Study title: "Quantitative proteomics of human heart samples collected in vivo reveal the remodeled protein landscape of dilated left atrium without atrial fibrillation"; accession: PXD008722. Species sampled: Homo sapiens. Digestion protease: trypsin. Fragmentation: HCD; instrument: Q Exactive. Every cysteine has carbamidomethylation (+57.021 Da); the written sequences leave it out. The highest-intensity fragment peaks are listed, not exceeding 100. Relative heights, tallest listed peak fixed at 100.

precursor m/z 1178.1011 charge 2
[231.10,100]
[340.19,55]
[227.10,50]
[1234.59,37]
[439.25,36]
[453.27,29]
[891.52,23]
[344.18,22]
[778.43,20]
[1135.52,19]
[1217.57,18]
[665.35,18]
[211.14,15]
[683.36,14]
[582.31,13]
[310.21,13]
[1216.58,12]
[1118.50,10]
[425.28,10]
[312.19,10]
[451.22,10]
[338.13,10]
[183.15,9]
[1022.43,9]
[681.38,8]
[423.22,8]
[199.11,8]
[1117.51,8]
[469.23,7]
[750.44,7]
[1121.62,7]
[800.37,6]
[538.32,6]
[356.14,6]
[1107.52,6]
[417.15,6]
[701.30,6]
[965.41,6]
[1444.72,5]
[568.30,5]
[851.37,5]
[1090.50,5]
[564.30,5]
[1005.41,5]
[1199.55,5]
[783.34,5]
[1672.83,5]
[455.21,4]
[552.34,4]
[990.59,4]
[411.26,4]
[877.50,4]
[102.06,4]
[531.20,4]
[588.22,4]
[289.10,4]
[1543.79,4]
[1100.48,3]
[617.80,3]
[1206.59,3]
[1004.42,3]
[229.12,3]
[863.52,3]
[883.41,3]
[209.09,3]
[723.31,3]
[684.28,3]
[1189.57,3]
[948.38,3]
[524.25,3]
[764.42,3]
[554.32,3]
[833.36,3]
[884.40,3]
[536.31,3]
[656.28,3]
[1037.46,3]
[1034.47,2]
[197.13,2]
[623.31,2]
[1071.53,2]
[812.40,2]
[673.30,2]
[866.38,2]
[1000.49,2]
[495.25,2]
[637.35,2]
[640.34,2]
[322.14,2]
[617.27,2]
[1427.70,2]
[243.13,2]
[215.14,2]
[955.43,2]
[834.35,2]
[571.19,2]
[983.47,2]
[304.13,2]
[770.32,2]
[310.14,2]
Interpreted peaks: 102.06 imm E | 183.15 internal PI-CO | 197.13 internal VP | 199.11 internal EP-CO | 209.09 internal EP-H2O | 211.14 internal PI | 215.14 internal EI-CO | 227.10 internal EP | 229.12 internal VE | 231.10 y2 | 243.13 internal EI | 289.10 internal CQ | 304.13 b3-H2O | 310.21 internal IVP | 322.14 b3 | 338.13 internal EPE-H2O | 340.19 internal PEI | 344.18 y3 | 356.14 internal EPE | 417.15 internal CQQ | 439.25 y4-H2O | 453.27 internal PEIL | 455.21 internal VEPE | 469.23 internal EPEI | 531.20 internal CQQN | 536.31 internal PIVEP | 568.30 y5-H2O | 665.35 y6-H2O | 683.36 y6 | 723.31 b6 | 812.40 y7 | 833.36 b7-H2O | 834.35 b7-NH3 | 851.37 b7 | 948.38 b8-NH3 | 965.41 b8 | 1004.42 b9-H2O | 1005.41 b9-NH3 | 1022.43 b9 | 1107.52 a10 | 1117.51 b10-H2O | 1118.50 b10-NH3 | 1121.62 y10 | 1135.52 b10 | 1206.59 a11 | 1216.58 b11-H2O | 1217.57 b11-NH3 | 1234.59 b11 | 1427.70 b13-NH3 | 1444.72 b13 | 1543.79 b14 | 1672.83 b15
Assignment: YASICQQNGIVPIVEPEILPD
Posterior probability: 98%
Runners-up: none found
Theoretical neutral mass: 2354.1828 Da; Precursor mass error: +2.1 ppm; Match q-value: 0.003; Observed mass: 2354.188 Da; Termini: one end was not made by the enzyme; Order taken from the database: Y1-S3, I4-Q6, P12-I13, P16-I18, P20-D21